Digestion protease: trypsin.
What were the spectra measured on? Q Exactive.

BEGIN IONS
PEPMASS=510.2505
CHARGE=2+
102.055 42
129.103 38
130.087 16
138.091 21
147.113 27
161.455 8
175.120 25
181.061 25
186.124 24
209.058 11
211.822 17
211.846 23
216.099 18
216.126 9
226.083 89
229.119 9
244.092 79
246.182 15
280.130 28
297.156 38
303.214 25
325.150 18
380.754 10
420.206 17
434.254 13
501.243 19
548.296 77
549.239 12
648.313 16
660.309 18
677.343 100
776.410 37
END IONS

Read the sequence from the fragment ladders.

The precursor has m/z 510.2505 and charge 2+, which gives a neutral mass of 1018.486 Da.

The y ions, taken from the C-terminus, build up from water plus a proton (19.018):
y1 147.113: +128.095 = K
y2 303.214: +156.101 = R
y3 434.254: +131.040 = M
y4 548.296: +114.042 = N
y5 677.343: +129.047 = E
y6 776.410: +99.067 = V
From the final y ion to the whole peptide (MH+): 243.08 = a gap, perhaps D + Q, or E + N, or G + W

Partial sequence: (243.08 Da)VENMRK.

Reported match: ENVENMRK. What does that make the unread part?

EN weighs 243.086, for the gap of 243.08.
The whole peptide comes to 1018.487 Da, against 1018.486 measured.

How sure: 99%
Fragment annotation: a1 = 102.055 | y1-H2O = 129.103 | y1-NH3 = 130.087 | y1 = 147.113 | a2 = 216.099 | b2-H2O = 226.083 | int(VE) = 229.119 | b2 = 244.092 | y2 = 303.214 | b3-H2O = 325.150 | y3 = 434.254 | precursor-H2O²⁺ = 501.243 | y4 = 548.296 | y5-NH3 = 660.309 | y5 = 677.343 | y6 = 776.410